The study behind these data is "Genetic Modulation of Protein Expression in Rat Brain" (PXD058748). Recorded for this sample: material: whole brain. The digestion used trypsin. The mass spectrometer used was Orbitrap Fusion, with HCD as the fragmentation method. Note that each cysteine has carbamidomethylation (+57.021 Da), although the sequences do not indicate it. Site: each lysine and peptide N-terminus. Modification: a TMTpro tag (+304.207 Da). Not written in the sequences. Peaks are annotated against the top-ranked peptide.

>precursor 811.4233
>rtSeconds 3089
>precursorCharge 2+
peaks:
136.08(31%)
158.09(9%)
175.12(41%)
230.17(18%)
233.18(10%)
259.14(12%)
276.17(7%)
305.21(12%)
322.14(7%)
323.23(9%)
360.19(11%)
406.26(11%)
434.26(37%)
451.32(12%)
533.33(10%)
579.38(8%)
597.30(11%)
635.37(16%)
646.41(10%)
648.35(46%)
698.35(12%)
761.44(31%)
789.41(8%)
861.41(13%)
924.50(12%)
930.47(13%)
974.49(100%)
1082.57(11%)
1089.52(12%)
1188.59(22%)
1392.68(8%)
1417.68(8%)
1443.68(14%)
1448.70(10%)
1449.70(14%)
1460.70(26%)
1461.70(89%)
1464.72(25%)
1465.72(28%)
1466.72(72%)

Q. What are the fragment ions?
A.
ion	m/z
y1	175.12
y2	276.17
y5	597.30
y6	698.35
y7	861.41
y8	974.49
y9	1089.52
y10	1188.59
b1	434.26
b2	533.33
b3	648.35
b4	761.44
b5	924.50
b7	1082.57
y1-NH3	158.09
y2-NH3	259.14
y3-NH3	360.19
a1	406.26
int(YTG)	322.14
Imm-Y	136.08
intact tag	305.21

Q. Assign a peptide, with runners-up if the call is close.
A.
#1 EVDLYTGYTTR - 99%

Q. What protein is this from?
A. cAMP and cAMP-inhibited cGMP 3',5'-cyclic phosphodiesterase 10A (Pde10a, Q9QYJ6), residues 365 to 375.

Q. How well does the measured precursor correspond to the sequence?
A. Referenced to the computed m/z of 811.4233, the error is 0.0 ppm.